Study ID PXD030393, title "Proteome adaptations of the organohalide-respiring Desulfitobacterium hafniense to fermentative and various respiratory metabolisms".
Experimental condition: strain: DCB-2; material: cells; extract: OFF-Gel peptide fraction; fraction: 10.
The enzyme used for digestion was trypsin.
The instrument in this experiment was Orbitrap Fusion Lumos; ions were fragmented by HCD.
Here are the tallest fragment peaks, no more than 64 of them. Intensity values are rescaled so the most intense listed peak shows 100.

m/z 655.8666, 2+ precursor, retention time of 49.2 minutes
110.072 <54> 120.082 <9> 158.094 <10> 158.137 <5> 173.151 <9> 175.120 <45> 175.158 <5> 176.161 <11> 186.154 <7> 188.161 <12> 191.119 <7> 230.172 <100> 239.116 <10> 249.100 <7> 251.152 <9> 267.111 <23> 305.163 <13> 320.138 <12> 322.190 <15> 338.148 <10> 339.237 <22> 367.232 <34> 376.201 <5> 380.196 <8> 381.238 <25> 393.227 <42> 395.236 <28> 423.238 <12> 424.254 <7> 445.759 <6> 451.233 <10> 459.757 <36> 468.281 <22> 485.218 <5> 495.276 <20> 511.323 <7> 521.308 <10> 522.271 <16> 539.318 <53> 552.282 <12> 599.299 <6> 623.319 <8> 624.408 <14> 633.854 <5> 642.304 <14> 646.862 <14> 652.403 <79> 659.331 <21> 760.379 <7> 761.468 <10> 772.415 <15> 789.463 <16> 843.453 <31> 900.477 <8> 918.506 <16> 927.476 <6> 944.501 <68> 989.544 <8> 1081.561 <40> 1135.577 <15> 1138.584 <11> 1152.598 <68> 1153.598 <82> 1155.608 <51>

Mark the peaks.
y1 +R (175.120), y2 +F (322.190), y3 +A (393.227), y4 +E (522.271), y5 +H (659.331), y6 +L (772.415), y7 +A (843.453), y8 +T (944.501), b1 +(+229.16)-H (367.232), b2 +T (468.281), b3 +A (539.318), b4 +L (652.403), b5 +H (789.463), b5(2+) (395.236), b6 +E (918.506), b6(2+) (459.757), b7 +A (989.544), b7(2+) (495.276), y1-NH3 (158.094), y2-NH3 (305.163), y3-NH3 (376.201), y5-NH3 (642.304), y8-NH3 (927.476), b3-H2O (521.308), a1 (339.237), a3 (511.323), a4 (624.408), a5 (761.468), parent-H2O(2+) (646.862), internal-HE-CO (239.116), internal-HE-H2O (249.100), internal-LH (251.152), internal-HE (267.111), internal-HEA-H2O (320.138), internal-HEA (338.148), internal-LHE (380.196), internal-TALH (423.238), internal-ALHE (451.233), internal-HEAF (485.218), immonium H (110.072), immonium F (120.082), cleaved tag (230.172)

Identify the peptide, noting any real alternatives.
(+229.16)-HTALHEAFR
Certainty: high

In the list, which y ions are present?
y1, y2, y3, y4, y5, y6, y7 and y8.

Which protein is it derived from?
Cell division protein FtsZ (ftsZ, B8FT51), residues 176 to 184.

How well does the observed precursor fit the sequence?
Calculated m/z: 655.8620; error: +7.0 ppm.